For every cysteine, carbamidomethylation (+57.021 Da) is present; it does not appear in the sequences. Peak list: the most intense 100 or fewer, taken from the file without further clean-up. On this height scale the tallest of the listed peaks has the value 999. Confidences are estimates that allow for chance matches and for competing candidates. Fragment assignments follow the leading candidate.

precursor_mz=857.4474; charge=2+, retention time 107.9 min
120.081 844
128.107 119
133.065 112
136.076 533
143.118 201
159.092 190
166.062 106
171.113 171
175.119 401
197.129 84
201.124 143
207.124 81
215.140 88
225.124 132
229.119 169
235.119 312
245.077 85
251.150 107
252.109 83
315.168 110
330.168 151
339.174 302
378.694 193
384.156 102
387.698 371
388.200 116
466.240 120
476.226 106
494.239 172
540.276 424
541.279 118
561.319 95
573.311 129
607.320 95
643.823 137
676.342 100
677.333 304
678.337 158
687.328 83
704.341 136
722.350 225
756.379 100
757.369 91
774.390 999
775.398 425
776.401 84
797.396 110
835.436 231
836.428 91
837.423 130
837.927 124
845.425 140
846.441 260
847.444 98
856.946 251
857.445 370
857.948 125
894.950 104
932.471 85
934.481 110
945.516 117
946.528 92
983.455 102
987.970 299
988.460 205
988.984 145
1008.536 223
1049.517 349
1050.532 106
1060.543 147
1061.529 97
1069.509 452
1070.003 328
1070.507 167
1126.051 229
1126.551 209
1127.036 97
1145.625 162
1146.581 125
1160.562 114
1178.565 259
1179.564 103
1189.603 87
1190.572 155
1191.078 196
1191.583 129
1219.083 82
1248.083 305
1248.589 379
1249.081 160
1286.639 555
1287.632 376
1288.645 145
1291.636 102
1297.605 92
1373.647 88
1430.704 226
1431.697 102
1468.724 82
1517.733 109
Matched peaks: a2 (143.118), Imm-W (159.092), b2 (171.113), y1 (175.119), y4 (561.319), y11++ (643.823), y5 (676.342), y12++ (687.328), y7 (846.441), y7 13C (847.444), prec++ (857.445), prec++ 13C (857.948), y8 (945.516), y9 (1060.543), y10 (1189.603), y11 (1286.639), y11 13C (1287.632), y11 13C2 (1288.645), y13 (1430.704), y13 13C (1431.697)
Best hit: GIIGSPEDVAVDWISR
Confidence: 99%
Chemical formula: C76H120N20O25
Theoretical neutral mass: 1712.8733 Da
Mass error: +4.0 ppm
Explained intensity: 21%
Cleavages seen: 11 of 15
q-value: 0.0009
Neutral mass: 1712.880 Da

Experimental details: Digested with trypsin. The instrument was Q Exactive HF.